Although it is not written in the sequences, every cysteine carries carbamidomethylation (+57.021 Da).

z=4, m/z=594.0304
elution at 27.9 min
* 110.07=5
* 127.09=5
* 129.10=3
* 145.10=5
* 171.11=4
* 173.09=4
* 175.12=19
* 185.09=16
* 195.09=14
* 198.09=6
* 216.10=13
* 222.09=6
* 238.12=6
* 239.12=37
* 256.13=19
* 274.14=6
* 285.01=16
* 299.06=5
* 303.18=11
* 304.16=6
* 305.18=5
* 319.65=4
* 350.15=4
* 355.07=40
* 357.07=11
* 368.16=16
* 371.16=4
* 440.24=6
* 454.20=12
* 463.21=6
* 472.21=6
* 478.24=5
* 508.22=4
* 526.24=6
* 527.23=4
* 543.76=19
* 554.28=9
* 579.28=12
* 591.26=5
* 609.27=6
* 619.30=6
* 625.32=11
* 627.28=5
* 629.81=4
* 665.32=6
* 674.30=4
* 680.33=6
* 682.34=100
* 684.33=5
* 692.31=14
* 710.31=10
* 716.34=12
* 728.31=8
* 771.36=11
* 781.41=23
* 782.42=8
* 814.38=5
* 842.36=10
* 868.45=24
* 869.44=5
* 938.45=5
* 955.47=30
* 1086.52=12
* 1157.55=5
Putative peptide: THETGTTNTATTAMSSVGANHQR, confident
Mods: none; Theoretical neutral mass: 2372.0775 Da; Precursor mass error: +6.3 ppm; Protein match: Host cell factor 1 (HCFC1, P51610); Observed mass: 2372.092 Da
Fragment ions:
- 110.07: imm(H)
- 145.10: int(TA-CO)
- 173.09: int(TA)
- 175.12: y1
- 198.09: int(TN-H2O)
- 216.10: int(TN)
- 239.12: b2
- 256.13: int(TAT-H2O)
- 274.14: int(TAT)
- 303.18: y2
- 350.15: b3-H2O
- 368.16: b3
- 440.24: y3
- 463.21: b9-H2O 2+
- 472.21: b9 2+
- 478.24: y9 2+
- 543.76: y10 2+
- 554.28: y4
- 579.28: y11 2+
- 609.27: b6-H2O
- 625.32: y5
- 627.28: b6
- 629.81: y12 2+
- 665.32: y6-NH3
- 680.33: y13 2+
- 682.34: y6
- 710.31: b7-H2O
- 781.41: y7
- 814.38: y16-H2O 2+
- 842.36: b8
- 868.45: y8
- 938.45: y9-NH3
- 955.47: y9
- 1086.52: y10
- 1157.55: y11

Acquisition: Organism of origin: Homo sapiens. These are HCD spectra.